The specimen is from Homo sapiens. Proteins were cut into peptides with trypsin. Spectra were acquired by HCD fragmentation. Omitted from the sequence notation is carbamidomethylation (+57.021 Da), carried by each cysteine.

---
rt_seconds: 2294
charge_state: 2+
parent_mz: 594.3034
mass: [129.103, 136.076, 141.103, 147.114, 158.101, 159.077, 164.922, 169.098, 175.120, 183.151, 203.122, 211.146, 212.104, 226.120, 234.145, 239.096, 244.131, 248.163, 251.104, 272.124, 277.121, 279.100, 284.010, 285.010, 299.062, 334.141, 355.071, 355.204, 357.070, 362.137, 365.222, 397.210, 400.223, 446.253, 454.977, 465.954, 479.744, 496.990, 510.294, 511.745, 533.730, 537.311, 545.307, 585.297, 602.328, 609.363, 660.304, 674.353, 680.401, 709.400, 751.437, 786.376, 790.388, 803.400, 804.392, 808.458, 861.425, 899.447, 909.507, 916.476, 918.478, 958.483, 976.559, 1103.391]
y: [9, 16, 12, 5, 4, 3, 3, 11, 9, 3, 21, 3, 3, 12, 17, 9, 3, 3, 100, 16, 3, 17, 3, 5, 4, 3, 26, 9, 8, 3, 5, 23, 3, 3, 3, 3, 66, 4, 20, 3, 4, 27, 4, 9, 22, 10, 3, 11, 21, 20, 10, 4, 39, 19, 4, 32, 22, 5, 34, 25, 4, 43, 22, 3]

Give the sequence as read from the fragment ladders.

The neutral mass is 1186.592 Da for the 2+ precursor at m/z 594.3034.

y series from the C-terminal end, starting value H2O + H+ (19.018):
y1 147.114: +128.096 = K
y2 234.145: +87.031 = S
y3 397.210: +163.065 = Y
y4 510.294: +113.084 = L/I
y5 609.363: +99.069 = V
y6 680.401: +71.038 = A
y7 751.437: +71.036 = A
y8 808.458: +57.021 = G
y9 909.507: +101.049 = T
Subtract the last y ion from the whole peptide (MH+): 278.09 = perhaps D + Y, or F + M, or M + M(+15.99) (order unknown)

These steps get as far as <278.09>TGAAVLYSK, leaving the gaps open. I and L are not distinguished.

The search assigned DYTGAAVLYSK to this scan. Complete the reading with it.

278.09: DY, 278.090 by calculation
The peptide's calculated mass is 1186.587 Da.

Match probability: 99%
Assigned peaks: a2 251.104 | y9 909.507 | y8 808.458 | y3 397.210 | y6 680.401 | y4 510.294 | b2 279.100 | y2 234.145 | imm. Y 136.076 | y7 751.437 | y5 609.363 | prec-H2O++ 585.297 | y1-H2O 129.103 | y1 147.114 | b7-H2O 660.304 | y9-H2O++ 446.253 | b3-H2O 362.137